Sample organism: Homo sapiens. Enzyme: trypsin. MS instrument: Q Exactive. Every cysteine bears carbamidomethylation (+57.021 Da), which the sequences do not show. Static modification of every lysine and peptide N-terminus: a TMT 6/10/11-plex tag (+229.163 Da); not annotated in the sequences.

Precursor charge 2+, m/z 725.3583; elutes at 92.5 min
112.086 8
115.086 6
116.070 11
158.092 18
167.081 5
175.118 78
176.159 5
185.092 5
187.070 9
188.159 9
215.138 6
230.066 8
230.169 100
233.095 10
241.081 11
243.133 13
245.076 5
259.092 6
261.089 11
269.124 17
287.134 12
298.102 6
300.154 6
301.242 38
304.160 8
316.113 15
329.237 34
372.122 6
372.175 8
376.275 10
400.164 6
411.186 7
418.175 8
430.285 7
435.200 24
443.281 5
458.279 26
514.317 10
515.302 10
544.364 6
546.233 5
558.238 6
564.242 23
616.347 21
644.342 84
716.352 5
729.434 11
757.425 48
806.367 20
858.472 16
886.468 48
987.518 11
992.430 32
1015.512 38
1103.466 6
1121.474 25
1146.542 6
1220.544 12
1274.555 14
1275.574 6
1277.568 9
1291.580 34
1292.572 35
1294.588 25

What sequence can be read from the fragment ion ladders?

Given a precursor m/z of 725.3583 and a charge of 2+, the neutral mass equals 1448.702 Da.

Stepping through the y ions from the C-terminus, beginning from water plus a proton (19.018):
y1 175.118: +156.100 = R
y2 304.160: +129.042 = E
y3 435.200: +131.040 = M
y4 564.242: +129.042 = E
y6 806.367: +242.125 = a gap, perhaps E + L/I
y? 992.430: +186.063 = a gap, perhaps W, or A + D, or E + G
y? 1121.474: +129.044 = E
Gap from the last y ion to MH+: 328.24 = V with the terminal +229.16

For the b series, read from the N-terminus and start from a proton (1.007):
b1 329.237: +328.230 = V with the terminal +229.16
b2 458.279: +129.042 = E
b3 515.302: +57.023 = G
b4 644.342: +129.040 = E
b5 757.425: +113.083 = L/I
b6 886.468: +129.043 = E
b7 1015.512: +129.044 = E
b8 1146.542: +131.030 = M
From the last b ion to the whole peptide (MH+ - H2O): 285.16 = a gap, perhaps E + R, or V + W

The peptide in the match is VEGELEEMER, at 1448.702 Da by calculation. Note that the steps do not separate L from I.

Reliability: 0.99
What each peak is: 112.086 (immonium R-NH3) | 158.092 (y1-NH3) | 175.118 (y1) | 187.070 (internal EG) | 215.138 (internal EL-CO) | 230.169 (whole tag) | 233.095 (internal EM-CO) | 241.081 (internal EE-H2O) | 243.133 (internal EL) | 259.092 (internal EE) | 261.089 (internal EM) | 287.134 (y2-NH3) | 298.102 (internal EGE-H2O) | 300.154 (internal GEL) | 301.242 (a1) | 304.160 (y2) | 316.113 (internal EGE) | 329.237 (b1) | 372.175 (internal ELE) | 418.175 (y3-NH3) | 430.285 (a2) | 435.200 (y3) | 458.279 (b2) | 515.302 (b3) | 546.233 (y4-H2O) | 564.242 (y4) | 616.347 (a4) | 644.342 (b4) | 716.352 (parent-H2O^2) | 729.434 (a5) | 757.425 (b5) | 806.367 (y6) | 858.472 (a6) | 886.468 (b6) | 987.518 (a7) | 992.430 (y8) | 1015.512 (b7) | 1103.466 (y9-H2O) | 1121.474 (y9) | 1146.542 (b8)